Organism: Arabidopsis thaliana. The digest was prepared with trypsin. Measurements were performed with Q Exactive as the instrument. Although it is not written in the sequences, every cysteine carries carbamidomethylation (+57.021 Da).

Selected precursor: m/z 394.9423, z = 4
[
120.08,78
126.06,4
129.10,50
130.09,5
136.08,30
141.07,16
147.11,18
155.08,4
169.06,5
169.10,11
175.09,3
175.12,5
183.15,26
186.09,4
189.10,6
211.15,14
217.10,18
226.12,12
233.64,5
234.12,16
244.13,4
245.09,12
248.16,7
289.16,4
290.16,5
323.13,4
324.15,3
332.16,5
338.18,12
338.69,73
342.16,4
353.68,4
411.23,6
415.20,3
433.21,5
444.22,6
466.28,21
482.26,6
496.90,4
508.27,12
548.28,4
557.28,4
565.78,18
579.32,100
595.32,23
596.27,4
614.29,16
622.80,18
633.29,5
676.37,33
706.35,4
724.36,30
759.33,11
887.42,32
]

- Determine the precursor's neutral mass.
  It is 1575.740 Da, since (m/z − 1.00728) × 4 gives that value.

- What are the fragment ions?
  {"y1 +K": 147.11, "y3 +YR": 466.28, "y3^2": 233.64, "y4 +E": 595.32, "y5 +E": 724.36, "y6 +Y": 887.42, "y6^2": 444.22, "y7^2 +K": 508.27, "y8^2 +D": 565.78, "y9^2 +N": 622.80, "b2 +AN": 186.09, "y1-H2O": 129.10, "y1-NH3": 130.09, "y4-H2O^2": 289.16, "y5-H2O": 706.35, "y5-H2O^2": 353.68, "y8-NH3^2": 557.28, "y9-NH3^2": 614.29, "b2-NH3": 169.06, "internal DK": 244.13, "imm F": 120.08, "imm Y": 136.08}

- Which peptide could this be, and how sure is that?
  ANFNDKYEEYRK
Certainty: secure

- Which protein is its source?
  Large ribosomal subunit protein eL8z (RPL7AA, P49692), residues 215 to 226; the same sequence is also encoded elsewhere (other genes: 5).

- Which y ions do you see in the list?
  y1, y3, y4, y5, y6, y7, y8 and y9.